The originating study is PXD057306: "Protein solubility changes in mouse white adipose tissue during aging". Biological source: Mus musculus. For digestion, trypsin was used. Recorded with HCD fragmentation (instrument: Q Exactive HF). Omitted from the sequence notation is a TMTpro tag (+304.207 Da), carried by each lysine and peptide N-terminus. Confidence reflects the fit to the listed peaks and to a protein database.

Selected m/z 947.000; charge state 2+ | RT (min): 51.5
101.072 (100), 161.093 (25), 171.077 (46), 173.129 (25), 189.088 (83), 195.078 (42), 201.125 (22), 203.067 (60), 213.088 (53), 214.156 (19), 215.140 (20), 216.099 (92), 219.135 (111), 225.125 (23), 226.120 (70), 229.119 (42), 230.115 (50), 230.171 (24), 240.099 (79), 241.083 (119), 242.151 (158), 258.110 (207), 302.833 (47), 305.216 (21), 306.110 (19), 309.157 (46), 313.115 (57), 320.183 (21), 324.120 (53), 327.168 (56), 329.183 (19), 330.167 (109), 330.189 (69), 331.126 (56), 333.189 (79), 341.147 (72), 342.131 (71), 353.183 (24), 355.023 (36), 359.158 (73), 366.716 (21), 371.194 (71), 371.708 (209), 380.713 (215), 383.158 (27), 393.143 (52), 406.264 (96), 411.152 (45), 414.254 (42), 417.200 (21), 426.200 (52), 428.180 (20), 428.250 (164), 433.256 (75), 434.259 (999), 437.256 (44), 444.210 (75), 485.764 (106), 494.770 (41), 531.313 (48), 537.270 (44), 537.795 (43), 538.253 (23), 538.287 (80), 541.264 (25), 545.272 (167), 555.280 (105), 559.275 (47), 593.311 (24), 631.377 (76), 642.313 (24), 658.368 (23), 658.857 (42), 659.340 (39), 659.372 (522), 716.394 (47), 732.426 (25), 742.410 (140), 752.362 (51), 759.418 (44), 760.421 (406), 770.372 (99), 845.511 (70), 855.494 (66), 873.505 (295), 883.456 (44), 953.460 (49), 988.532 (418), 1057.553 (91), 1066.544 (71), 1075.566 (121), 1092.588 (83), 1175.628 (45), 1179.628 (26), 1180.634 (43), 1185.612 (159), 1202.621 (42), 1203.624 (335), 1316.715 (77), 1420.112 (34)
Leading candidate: EPQTLDSQIQETSI (confident, 99%)
Theoretical neutral mass: 1891.9699 Da | Precursor neutral mass: 1891.985 Da | Residues whose order the peaks leave open: Q10-E11, S13-I14
Peak assignments: 101.072 [immonium Q], 161.093 [internal TS-CO], 171.077 [internal TS-H2O], 189.088 [internal TS], 201.125 [y2-H2O], 203.067 [internal DS], 214.156 [internal QI-CO], 215.140 [internal TL], 216.099 [internal SQ], 219.135 [y2], 226.120 [internal PQ], 229.119 [internal LD], 230.115 [internal QT], 240.099 [internal QE-H2O], 242.151 [internal QI], 258.110 [internal QE], 305.216 [tag ion], 309.157 [internal PQT-H2O], 313.115 [internal DSQ-H2O], 320.183 [y3], 327.168 [internal PQT], 329.183 [internal SQI], 330.167 [internal TLD], 331.126 [internal DSQ], 341.147 [internal QET-H2O], 353.183 [internal IQE-H2O], 359.158 [internal QET], 371.194 [internal IQE], 406.264 [a1], 417.200 [internal TLDS], 434.259 [b1], 444.210 [internal LDSQ], 531.313 [b2], 555.280 [internal PQTLD], 559.275 [y5-H2O], 631.377 [a3], 642.313 [internal PQTLDS], 659.372 [b3], 732.426 [a4], 742.410 [b4-H2O], 760.421 [b4], 845.511 [a5], 855.494 [b5-H2O], 873.505 [b5], 988.532 [b6], 1057.553 [b7-H2O], 1075.566 [b7], 1175.628 [a8], 1185.612 [b8-H2O], 1203.624 [b8], 1316.715 [b9]